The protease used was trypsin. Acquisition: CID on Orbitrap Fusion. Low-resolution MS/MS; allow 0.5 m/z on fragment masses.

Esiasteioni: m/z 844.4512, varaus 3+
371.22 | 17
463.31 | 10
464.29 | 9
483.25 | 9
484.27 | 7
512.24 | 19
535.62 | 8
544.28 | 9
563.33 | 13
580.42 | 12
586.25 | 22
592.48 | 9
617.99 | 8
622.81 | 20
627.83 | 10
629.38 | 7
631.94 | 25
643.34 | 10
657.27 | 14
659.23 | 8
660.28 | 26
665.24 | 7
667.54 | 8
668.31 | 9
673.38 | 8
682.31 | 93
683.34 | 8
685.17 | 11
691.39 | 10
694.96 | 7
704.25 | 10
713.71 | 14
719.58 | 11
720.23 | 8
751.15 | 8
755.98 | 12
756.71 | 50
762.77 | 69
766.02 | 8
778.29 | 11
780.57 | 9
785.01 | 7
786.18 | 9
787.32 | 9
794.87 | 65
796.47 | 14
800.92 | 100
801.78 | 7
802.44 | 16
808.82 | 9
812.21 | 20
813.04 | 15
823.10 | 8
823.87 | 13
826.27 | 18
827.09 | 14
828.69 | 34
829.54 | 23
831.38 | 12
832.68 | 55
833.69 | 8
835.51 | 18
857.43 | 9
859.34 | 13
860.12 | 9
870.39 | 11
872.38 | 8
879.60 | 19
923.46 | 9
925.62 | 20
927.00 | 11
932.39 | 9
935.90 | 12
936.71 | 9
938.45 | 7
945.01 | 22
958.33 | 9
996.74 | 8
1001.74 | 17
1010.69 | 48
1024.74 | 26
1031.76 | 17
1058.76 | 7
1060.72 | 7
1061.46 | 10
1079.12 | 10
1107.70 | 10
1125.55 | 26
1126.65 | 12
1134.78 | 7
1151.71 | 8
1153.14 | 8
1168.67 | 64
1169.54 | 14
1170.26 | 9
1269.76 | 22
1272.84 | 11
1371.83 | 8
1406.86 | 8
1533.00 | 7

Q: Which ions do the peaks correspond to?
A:
- 512.24: y4
- 643.34: y5 +M
- 756.71: y6 +L
- 857.43: y7 +T
- 1168.67: y10 +PLT
- 1269.76: y11 +T
- 1406.86: y12 +H
- 704.25: y12(2+)
- 586.25: b4
- 796.47: b6 +PL
- 925.62: b7 +E
- 1024.74: b8 +V
- 1125.55: b9 +T
- 631.94: b10(2+) +H
- 682.31: b11(2+) +T
- 945.01: b16(2+)
- 1010.69: b17(2+) +M
- 1079.12: b18(2+) +H
- 762.77: b19(3+) +E
- 800.92: b20(3+) +N
- 694.96: y12-H2O(2+)
- 1107.70: b9-H2O
- 1001.74: b17-H2O(2+)
- 1134.78: b19-H2O(2+)
- 1126.65: b9 13C
- 1169.54: y10 13C

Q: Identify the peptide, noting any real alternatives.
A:
  [+229.1629]-STPAPLEVTHTPLTTLMHENL, 99%